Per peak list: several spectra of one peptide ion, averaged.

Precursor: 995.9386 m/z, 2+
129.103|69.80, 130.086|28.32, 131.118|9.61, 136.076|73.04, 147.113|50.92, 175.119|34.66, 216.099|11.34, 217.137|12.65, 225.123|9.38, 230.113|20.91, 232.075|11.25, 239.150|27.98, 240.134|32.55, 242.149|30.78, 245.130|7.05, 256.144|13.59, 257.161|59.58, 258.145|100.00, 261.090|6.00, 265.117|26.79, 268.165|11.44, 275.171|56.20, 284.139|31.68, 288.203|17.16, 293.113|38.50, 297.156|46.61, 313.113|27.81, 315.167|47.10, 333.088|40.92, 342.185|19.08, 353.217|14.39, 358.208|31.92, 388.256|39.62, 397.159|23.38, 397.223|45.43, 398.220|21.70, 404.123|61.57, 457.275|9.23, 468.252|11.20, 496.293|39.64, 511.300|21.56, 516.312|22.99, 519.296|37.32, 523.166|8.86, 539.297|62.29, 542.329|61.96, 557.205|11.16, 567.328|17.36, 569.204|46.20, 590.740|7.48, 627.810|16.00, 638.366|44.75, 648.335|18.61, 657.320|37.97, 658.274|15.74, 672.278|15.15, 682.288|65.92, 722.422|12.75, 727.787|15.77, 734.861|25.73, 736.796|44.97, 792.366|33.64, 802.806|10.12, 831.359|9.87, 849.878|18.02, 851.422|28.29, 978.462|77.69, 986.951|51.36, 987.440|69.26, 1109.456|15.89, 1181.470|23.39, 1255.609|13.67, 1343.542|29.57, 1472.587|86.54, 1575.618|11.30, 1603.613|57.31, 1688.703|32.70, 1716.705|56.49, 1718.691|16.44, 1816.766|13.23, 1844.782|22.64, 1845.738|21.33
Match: YEDDVDRESAYEMLQK [0.99]
Modified residues: none
Chemical formula: C84H127N21O33S
Share of listed intensity explained: 50%
Bond coverage: 11 of 15
Order taken from the database: Y1-E2, V5-D6, R7-S9
Fragment matches:
129.103 y1-H2O
130.086 y1-NH3
136.076 imm. Y
147.113 y1
217.137 ML-CO internal
242.149 LQ internal
245.130 ML internal
257.161 y2-H2O
258.145 y2-NH3
261.090 EM internal
265.117 a2
275.171 y2
293.113 b2
388.256 y3
519.296 y4
523.166 b4
590.740 b10++
627.810 y10++
648.335 y5
672.278 b11++
727.787 b12-H2O++
734.861 y12++
736.796 b12++
792.366 y13++
849.878 y14++
986.951 prec-H2O++
987.440 prec-NH3++
1109.456 b9
1343.542 b11
1472.587 b12
1575.618 a13
1603.613 b13
1688.703 a14
1716.705 b14
1816.766 a15
1844.782 b15

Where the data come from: The sample is from Escherichia coli. The method of fragmentation was HCD.